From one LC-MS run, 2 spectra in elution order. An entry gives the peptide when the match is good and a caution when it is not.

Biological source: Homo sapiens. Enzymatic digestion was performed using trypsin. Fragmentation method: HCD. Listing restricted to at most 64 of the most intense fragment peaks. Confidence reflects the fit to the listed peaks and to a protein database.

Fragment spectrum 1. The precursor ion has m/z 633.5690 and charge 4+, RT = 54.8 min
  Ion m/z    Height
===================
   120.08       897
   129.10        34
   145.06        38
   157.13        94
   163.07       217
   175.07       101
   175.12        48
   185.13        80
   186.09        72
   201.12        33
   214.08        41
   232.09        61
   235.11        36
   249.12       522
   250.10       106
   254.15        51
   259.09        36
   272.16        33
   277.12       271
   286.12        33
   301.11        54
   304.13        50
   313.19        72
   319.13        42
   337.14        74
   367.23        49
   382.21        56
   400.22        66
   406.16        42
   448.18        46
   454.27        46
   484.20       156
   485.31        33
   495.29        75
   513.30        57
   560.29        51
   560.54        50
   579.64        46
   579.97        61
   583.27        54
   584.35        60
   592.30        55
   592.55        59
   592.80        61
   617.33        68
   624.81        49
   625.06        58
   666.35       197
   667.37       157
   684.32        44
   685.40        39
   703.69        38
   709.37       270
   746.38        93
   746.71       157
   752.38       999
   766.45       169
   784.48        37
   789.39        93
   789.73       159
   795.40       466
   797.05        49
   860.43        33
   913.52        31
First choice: FEEEFIKMRMERLQAWMTR
Match confidence: high
Runners-up: n/a
What each peak is:
| m/z | ion |
|---|---|
| 120.08 | imm(F) |
| 175.12 | y1+ |
| 249.12 | a2+ |
| 259.09 | int(EE) |
| 277.12 | b2+ |
| 313.19 | int(LQA) |
| 406.16 | b3+ |
| 579.64 | y13+++ |
| 579.97 | y13+++ 13C |
| 617.33 | y14+++ |
| 666.35 | y15+++ |
| 709.37 | y16+++ |
| 752.38 | y17+++ |
| 795.40 | y18+++ |
| 860.43 | y13-NH3++ |

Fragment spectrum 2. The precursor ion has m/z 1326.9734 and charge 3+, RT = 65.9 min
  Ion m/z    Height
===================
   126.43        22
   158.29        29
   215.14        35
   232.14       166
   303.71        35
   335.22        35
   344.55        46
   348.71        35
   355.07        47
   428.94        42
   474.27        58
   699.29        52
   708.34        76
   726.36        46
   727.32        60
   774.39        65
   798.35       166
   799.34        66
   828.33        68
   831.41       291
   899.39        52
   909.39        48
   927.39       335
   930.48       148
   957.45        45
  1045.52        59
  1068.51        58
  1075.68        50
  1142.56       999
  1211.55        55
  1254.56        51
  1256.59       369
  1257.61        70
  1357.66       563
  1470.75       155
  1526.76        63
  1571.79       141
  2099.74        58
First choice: VMYDFAAEPGNNELTVNEGEIITITNPDVGGGWLEGR via the M+1 peak
Match confidence: low
Runners-up: VMYDFAAEPGNNELTVN[Deamidated]EGEIITITNPDVGGGWLEGR - very low; VMYDFAAEPGNN[Deamidated]ELTVNEGEIITITNPDVGGGWLEGR - very low; VMYDFAAEPGN[Deamidated]NELTVNEGEIITITNPDVGGGWLEGR - very low
What each peak is for the first candidate:
| m/z | ion |
|---|---|
| 215.14 | int(LT) |
| 232.14 | y2+ |
| 474.27 | y4+ |
| 727.32 | b6+ |
| 774.39 | y7+ |
| 798.35 | b7+ |
| 831.41 | y8+ |
| 899.39 | a8+ |
| 909.39 | b8-H2O+ |
| 927.39 | b8+ |
| 930.48 | y9+ |
| 1045.52 | y10+ |
| 1142.56 | y11+ |
| 1256.59 | y12+ |
| 1357.66 | y13+ |
| 1470.75 | y14+ |
| 1571.79 | y15+ |